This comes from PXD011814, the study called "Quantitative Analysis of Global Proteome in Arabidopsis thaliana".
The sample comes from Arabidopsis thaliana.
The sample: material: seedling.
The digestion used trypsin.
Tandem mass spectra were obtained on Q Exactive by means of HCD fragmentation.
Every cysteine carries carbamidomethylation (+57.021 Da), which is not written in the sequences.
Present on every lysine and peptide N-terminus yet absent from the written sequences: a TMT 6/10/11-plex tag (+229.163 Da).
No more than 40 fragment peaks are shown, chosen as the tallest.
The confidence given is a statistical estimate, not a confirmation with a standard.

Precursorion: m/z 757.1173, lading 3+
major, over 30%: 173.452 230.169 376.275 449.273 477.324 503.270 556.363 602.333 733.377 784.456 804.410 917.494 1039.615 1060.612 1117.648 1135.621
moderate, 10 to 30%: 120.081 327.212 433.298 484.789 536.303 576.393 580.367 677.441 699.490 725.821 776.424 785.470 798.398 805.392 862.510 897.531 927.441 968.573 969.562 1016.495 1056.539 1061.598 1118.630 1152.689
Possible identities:
1) VGGIPMLAALGPTGQTVTK | 99%
Modified residues: only the fixed ones | Formula: C96[13C]8H179N23[15N]2O28S | Monoisotopic mass: 2268.3281 Da | Intensity explained: 40% | Order not fixed by the main ion series: V1-I4, P5-M6, P12-T13, G14-Q15
Peak labels: b6 = 784.456 | y1 = 376.275 | cleaved tag = 230.169 | b4 = 556.363 | y2 = 477.324 | b9 = 1039.615 | y8 = 1060.612 | y9 = 1117.648 | y4 = 677.441 | y3 = 576.393 | b8 = 968.573 | b7 = 897.531 | y6 = 862.510 | b10 = 1152.689